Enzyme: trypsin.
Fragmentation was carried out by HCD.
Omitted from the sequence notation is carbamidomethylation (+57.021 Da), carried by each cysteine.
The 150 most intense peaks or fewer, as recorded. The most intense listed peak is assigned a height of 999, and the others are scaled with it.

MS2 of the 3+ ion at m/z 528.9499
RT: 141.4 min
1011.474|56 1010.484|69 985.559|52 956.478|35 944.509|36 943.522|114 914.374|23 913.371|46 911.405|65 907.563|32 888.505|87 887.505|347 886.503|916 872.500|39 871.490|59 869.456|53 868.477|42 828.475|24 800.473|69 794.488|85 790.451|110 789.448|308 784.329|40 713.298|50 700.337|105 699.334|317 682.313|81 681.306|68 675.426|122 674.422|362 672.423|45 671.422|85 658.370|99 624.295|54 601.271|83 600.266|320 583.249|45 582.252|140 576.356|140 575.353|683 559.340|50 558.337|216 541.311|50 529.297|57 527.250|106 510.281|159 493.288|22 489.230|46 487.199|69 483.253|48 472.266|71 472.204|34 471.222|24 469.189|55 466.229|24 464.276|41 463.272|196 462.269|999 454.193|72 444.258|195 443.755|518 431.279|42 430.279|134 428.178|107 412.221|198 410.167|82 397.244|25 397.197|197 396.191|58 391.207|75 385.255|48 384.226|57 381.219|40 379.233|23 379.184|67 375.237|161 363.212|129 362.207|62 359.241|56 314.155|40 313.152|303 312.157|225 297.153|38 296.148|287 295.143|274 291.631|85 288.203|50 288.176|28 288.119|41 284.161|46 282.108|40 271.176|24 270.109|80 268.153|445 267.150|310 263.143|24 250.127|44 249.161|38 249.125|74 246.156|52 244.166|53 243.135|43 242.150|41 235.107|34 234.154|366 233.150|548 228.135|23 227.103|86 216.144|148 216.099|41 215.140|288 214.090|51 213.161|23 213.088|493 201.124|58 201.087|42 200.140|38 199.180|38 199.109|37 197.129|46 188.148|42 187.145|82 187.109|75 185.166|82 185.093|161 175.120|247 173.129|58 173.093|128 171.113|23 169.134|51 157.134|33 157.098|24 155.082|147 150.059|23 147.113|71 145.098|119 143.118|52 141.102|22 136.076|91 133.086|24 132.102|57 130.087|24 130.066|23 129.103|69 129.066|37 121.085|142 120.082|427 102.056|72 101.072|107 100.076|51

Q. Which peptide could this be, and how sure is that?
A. ATDPSQVPDVISSIR
Probability: 0.99

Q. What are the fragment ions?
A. 175.12 = y1 | 288.20 = y2 | 375.24 = y3 | 462.27 = y4 | 575.35 = y5 | 674.42 = y6 | 789.45 = y7 | 886.50 = y8 | 443.76 = y8++ | 493.29 = y9++ | 173.09 = b2 | 288.12 = b3 | 472.20 = b5 | 600.27 = b6 | 699.33 = b7 | 1010.48 = b10 | 271.18 = y2-NH3 | 444.26 = y4-H2O | 155.08 = b2-H2O | 270.11 = b3-H2O | 454.19 = b5-H2O | 582.25 = b6-H2O | 682.31 = b7-NH3 | 145.10 = a2 | 157.10 = int. PS-CO | 169.13 = int. VP-CO | 173.13 = int. IS-CO | 185.09 = int. PS | 185.17 = int. VI-CO | 197.13 = int. VP | 200.14 = int. QV-CO | 201.12 = int. IS | 213.09 = int. DP | 213.16 = int. VI | 216.10 = int. SQ | 228.14 = int. QV | 295.14 = int. PSQ-H2O | 312.16 = int. VPD | 313.15 = int. PSQ | 412.22 = int. PSQV | 428.18 = int. DPSQ | 101.07 = imm. Q | 214.09 = int. DP isotope | 314.16 = int. PSQ isotope | 463.27 = y4 isotope | 464.28 = y4 2nd isotope | 576.36 = y5 isotope | 601.27 = b6 isotope | 675.43 = y6 isotope | 700.34 = b7 isotope | 790.45 = y7 isotope | 887.51 = y8 isotope | 888.51 = y8 2nd isotope
Probably co-isolated: CAGPTPEAELQALAR, 3+, precursor 528.60. Ions: 246.16 = y2 | 359.24 = y3 | 430.28 = y4 | 487.20 = b5 | 558.34 = y5 | 671.42 = y6 | 713.30 = b7 | 784.33 = b8 | 913.37 = b9